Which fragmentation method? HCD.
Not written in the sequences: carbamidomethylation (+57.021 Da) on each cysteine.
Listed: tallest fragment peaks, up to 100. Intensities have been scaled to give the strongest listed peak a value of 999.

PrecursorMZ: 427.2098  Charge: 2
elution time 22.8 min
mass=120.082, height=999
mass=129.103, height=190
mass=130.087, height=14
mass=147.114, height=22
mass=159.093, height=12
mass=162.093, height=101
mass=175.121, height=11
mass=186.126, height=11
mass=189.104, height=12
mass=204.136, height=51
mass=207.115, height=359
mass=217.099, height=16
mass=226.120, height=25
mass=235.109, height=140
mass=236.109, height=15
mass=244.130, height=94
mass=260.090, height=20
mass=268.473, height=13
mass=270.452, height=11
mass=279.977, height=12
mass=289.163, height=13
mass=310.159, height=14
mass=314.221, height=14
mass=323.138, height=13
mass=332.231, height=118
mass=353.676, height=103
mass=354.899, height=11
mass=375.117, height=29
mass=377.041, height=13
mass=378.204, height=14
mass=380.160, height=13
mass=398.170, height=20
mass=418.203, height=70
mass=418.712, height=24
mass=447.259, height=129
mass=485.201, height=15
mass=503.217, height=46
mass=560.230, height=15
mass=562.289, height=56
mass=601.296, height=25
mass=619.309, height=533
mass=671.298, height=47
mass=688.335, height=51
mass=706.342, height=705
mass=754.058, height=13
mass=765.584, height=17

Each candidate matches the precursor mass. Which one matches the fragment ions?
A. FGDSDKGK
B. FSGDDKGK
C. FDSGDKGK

The answer is B, FSGDDKGK. How many b and y ions match? 6 for A, 10 for B and 6 for C.

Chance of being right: 0.99
Peak identities: [(120.082, "immonium F"), (129.103, "y1-H2O"), (130.087, "y1-NH3"), (147.114, "y1"), (186.126, "y2-H2O"), (204.136, "y2"), (207.115, "a2"), (217.099, "b2-H2O"), (235.109, "b2"), (244.130, "DK internal"), (260.090, "SGD internal"), (310.159, "y6²⁺"), (314.221, "y3-H2O"), (332.231, "y3"), (353.676, "y7²⁺"), (375.117, "SGDD internal"), (418.203, "precursor-H2O²⁺"), (447.259, "y4"), (562.289, "y5"), (601.296, "y6-H2O"), (619.309, "y6"), (688.335, "y7-H2O"), (706.342, "y7")]